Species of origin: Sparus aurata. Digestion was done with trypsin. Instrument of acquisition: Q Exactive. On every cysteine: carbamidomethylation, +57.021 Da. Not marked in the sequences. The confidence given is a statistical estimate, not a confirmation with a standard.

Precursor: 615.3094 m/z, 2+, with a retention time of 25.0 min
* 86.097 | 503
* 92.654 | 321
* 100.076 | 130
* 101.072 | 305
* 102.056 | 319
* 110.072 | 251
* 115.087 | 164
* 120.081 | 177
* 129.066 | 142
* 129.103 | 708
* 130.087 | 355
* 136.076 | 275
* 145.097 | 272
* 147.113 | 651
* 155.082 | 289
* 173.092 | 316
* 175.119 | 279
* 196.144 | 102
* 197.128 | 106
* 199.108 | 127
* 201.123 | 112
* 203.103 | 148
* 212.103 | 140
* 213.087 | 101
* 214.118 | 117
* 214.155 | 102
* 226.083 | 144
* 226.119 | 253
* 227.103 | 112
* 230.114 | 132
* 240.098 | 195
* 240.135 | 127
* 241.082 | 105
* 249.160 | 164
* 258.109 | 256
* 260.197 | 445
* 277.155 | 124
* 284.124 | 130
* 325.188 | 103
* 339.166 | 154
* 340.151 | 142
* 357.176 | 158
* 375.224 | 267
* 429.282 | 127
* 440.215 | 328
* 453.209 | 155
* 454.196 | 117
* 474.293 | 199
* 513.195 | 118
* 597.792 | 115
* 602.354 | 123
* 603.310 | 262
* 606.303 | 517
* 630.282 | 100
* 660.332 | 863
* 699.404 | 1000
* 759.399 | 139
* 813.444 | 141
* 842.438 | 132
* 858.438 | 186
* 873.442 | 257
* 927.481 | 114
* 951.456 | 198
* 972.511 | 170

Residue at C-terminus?
It is arginine (R).

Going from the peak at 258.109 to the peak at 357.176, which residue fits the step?
They sit 99.067 apart, and that matches valine (V) (residue mass 99.068).

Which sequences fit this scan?
- QEVNVGPETTR [99%]

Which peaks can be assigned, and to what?
660.332 y6 | 606.303 precursor-H2O²⁺ | 102.056 imm E | 101.072 a1 | 175.119 y1 | 603.310 y5 | 873.442 y8 | 258.109 b2 | 240.098 b2-H2O | 972.511 y9 | 357.176 b3 | 453.209 b4-H2O | 339.166 b3-H2O | 340.151 b3-NH3 | 759.399 y7 | 230.114 a2 | 284.124 internal GPE | 454.196 b4-NH3 | 241.082 b2-NH3

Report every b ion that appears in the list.
b2 and b3.

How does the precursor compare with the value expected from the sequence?
The deviation from the calculated m/z of 615.3097 is -0.4 ppm.